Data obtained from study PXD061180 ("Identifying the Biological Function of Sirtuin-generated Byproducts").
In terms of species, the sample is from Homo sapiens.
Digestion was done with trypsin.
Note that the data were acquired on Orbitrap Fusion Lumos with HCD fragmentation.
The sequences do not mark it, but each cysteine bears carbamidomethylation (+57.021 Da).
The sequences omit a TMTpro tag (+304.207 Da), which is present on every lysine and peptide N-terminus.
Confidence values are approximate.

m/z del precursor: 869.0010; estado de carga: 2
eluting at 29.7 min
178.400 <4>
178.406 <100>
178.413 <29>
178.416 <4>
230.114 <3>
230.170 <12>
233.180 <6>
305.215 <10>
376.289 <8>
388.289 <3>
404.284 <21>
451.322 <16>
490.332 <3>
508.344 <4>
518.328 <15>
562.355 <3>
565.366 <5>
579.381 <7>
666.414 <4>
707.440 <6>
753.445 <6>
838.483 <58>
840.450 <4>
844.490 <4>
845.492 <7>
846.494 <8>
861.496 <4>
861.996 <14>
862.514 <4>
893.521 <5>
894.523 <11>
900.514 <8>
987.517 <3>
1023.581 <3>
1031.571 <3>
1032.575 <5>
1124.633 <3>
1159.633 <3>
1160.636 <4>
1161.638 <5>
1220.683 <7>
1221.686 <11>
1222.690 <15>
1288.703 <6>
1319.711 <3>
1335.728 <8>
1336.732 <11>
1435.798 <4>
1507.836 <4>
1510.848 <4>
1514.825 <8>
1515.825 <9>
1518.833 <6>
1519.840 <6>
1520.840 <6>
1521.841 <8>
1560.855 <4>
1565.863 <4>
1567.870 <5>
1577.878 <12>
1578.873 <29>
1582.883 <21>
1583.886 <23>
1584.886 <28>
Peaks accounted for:
m/z 451.322: y1 +K
m/z 579.381: y2 +Q
m/z 707.440: y3 +Q
m/z 893.521: y4 +W
m/z 404.284: b1 +V
m/z 518.328: b2 +N
m/z 844.490: b5 +PTQ
m/z 562.355: y2-NH3
m/z 376.289: a1
m/z 490.332: a2
m/z 305.215: cleaved tag
Best hit: VNPTQWQQK, 0.90
PTMs: only the fixed ones
Calculated mass: 1735.9866 Da
Share of listed intensity explained: 15%
Bonds covered: 6 of 8
Taxon: Homo sapiens
Residues the ladder does not order: P3-Q5